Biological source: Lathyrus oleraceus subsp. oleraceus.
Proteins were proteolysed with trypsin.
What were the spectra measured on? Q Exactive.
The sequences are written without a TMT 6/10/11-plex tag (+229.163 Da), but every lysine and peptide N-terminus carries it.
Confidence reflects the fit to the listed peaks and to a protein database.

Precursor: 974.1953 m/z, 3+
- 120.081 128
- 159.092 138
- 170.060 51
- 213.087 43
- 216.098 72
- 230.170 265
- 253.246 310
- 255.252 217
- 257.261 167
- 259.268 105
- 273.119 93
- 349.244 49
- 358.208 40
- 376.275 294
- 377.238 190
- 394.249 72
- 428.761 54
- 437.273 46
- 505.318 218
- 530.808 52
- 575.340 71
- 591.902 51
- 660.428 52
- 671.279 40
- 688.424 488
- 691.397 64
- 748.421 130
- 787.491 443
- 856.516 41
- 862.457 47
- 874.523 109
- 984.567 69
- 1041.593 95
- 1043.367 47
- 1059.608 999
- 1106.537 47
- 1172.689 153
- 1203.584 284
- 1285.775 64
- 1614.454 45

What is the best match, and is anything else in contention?
FPTLVSQGLLFVWPDENGWEK (confidence 0.99)

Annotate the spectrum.
imm(F) at 120.081; imm(W) at 159.092; internal-PD at 213.087; internal-SQ at 216.098; tag ion at 230.170; internal-SQG at 273.119; a1 at 349.244; y1 at 376.275; b1 at 377.238; y2 at 505.318; b3 at 575.340; a4 at 660.428; b4 at 688.424; y3 at 691.397; y4 at 748.421; b5 at 787.491; b6-H2O at 856.516; y5 at 862.457; b6 at 874.523; b7-H2O at 984.567; b8-H2O at 1041.593; b8 at 1059.608; y7 at 1106.537; b9 at 1172.689; y8 at 1203.584; b10 at 1285.775

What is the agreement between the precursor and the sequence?
The calculated m/z comes out at 974.1932, for an error of +2.2 ppm.

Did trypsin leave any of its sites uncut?
Missed sites: 0.

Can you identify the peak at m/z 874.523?
You are looking at b6 at m/z 874.523, which corresponds to the first 6 residues (FPTLVS), charge 1+.